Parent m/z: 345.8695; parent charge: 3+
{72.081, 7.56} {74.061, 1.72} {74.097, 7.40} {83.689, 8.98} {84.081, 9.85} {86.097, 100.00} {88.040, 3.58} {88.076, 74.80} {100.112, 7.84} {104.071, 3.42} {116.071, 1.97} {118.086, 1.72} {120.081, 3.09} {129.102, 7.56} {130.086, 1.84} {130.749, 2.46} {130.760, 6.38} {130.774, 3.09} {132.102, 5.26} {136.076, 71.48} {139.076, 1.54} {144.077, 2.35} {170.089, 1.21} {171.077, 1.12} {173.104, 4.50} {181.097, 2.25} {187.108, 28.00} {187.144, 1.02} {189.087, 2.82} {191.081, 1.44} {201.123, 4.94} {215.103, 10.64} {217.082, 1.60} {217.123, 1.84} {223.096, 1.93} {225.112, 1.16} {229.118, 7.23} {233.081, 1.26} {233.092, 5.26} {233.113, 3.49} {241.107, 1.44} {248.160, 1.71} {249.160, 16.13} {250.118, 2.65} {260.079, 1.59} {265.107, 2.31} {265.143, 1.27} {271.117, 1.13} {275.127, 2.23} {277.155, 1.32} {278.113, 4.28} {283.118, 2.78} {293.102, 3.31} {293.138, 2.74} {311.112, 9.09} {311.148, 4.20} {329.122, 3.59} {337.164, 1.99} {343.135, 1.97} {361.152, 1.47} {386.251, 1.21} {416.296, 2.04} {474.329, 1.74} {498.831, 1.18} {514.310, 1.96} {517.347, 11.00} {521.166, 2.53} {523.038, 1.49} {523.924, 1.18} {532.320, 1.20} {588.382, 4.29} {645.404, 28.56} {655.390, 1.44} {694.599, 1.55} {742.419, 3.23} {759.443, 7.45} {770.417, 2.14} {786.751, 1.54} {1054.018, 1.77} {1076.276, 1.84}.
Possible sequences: {"LYNGATRKL": "firm"}
Elemental formula: C46H78N14O13; Calculated mass: 1034.5873 Da; Matched intensity: 48%; Cleavages seen: 6 of 8; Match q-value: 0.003; Source protein: DnaJ homolog subfamily A member 1 (DNAJA1, P31689); Position in protein: 118-126; Precursor neutral mass: 1034.587 Da; Order not shown by the fragments: L1-Y2, R7-K8
Ion assignments: 74.06 -> imm(T) | 84.08 -> imm(K-NH3) | 86.10 -> imm(L/I) | 132.10 -> y1 | 136.08 -> imm(Y) | 249.16 -> a2 | 250.12 -> int. YN-CO | 277.16 -> b2 | 278.11 -> int. YN | 386.25 -> int. TRK | 416.30 -> y3 | 517.35 -> y4 | 588.38 -> y5 | 645.40 -> y6 | 742.42 -> y7-NH3 | 759.44 -> y7

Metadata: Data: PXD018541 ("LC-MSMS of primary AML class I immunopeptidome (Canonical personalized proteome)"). Species of origin: Homo sapiens. Conditions of this sample: material: leukemic blasts; clinical group: acute myeloid leukemia; extract: MHC class I peptides. Measurement was carried out with no protease digestion. Acquisition was done on Q Exactive HF.